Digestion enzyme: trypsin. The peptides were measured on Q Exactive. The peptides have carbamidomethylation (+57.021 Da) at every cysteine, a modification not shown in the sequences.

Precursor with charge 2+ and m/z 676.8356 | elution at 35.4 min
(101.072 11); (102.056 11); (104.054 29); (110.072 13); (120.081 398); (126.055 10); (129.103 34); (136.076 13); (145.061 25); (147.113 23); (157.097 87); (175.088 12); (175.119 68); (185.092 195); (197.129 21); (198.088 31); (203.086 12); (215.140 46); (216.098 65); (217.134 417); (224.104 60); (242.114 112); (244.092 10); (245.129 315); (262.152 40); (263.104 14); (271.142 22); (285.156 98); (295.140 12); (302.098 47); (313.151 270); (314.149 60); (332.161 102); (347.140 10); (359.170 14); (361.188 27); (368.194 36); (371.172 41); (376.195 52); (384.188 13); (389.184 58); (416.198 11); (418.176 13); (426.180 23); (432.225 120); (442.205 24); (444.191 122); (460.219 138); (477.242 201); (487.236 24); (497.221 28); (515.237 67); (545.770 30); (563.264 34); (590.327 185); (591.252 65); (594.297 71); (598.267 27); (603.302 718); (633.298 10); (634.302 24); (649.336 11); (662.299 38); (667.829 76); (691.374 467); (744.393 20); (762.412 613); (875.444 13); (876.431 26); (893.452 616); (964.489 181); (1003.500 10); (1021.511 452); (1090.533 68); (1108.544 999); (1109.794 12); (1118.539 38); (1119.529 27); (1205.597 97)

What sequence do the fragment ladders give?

The precursor ion at m/z 676.8356 carries charge 2+, so its neutral mass is 1351.657 Da.

y series, C-terminal end first, starting from the mass of water plus a proton (19.018):
y1 175.119: +156.101 = R
y2 262.152: +87.033 = S
y3 376.195: +114.043 = N
y4 477.242: +101.047 = T
y5 590.327: +113.085 = L/I
y6 691.374: +101.047 = T
y7 762.412: +71.038 = A
y8 893.452: +131.040 = M
y9 964.489: +71.037 = A
y10 1021.511: +57.022 = G
y11 1108.544: +87.033 = S
y12 1205.597: +97.053 = P
Intact peptide (MH+) less the final y ion: 147.07 = F

Reading from the N-terminal end, the b series starts at a proton (1.007):
b2 245.129: +244.122 = a gap, perhaps F + P, or L/I + M
b3 332.161: +87.032 = S
b4 389.184: +57.023 = G
b5 460.219: +71.035 = A
b7 662.299: +202.080 = a gap, perhaps A + M, or T + T
b9 876.431: +214.132 = a gap, perhaps L/I + T

Sequence matched: FPSGAMATITNSR (theoretical mass 1351.655 Da). These steps cannot tell L from I.

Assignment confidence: 99%
Assigned peaks: 104.054 imm. M, 120.081 imm. F, 145.061 SG internal, 157.097 PS-CO internal, 175.088 AM-CO internal, 175.119 y1, 185.092 PS internal, 197.129 TI-H2O internal, 198.088 TN-H2O internal, 203.086 AM internal, 215.140 TI internal, 216.098 TN internal, 217.134 a2, 224.104 PSG-H2O internal, 242.114 PSG internal, 245.129 b2, 262.152 y2, 313.151 PSGA internal, 314.149 b3-H2O, 332.161 b3, 347.140 SGAM internal, 359.170 y3-NH3, 361.188 a4, 371.172 b4-H2O, 376.195 y3, 389.184 b4, 432.225 a5, 442.205 b5-H2O, 444.191 PSGAM internal, 460.219 b5, 477.242 y4, 545.770 y11-H2O^2, 590.327 y5, 594.297 y12-H2O^2, 603.302 y12^2, 634.302 a7, 662.299 b7, 667.829 precursor-H2O^2, 691.374 y6, 762.412 y7, 875.444 y8-H2O, 876.431 b9, 893.452 y8, 964.489 y9, 1003.500 y10-H2O, 1021.511 y10, 1090.533 y11-H2O, 1108.544 y11, 1205.597 y12